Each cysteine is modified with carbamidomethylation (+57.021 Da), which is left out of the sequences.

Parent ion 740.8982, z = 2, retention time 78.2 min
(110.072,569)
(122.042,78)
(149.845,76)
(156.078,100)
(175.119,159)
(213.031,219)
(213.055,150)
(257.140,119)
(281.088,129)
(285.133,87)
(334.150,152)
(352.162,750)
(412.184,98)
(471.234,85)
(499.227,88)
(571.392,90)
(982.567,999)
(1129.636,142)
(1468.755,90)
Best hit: VDHFPAQDLLAVR
Probability correct: 90%
Modified residues: none | Calculated mass: 1479.7834 Da | Backbone bonds with an ion: 4 of 12 | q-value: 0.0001
Fragment matches:
imm(H) 110.072
y1 175.119
internal HF-CO 257.140
internal HF 285.133
b3-H2O 334.150
b3 352.162
internal PAQD 412.184
a4 471.234
b4 499.227
y5 571.392
y9 982.567
y10 1129.636

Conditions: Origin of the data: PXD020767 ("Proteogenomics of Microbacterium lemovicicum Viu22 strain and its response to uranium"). The sample was sourced from Microbacterium sp. LEw-1055. Experimental condition: strain: Viu22. Digestion enzyme: trypsin. Measurements were performed with Q Exactive HF as the instrument.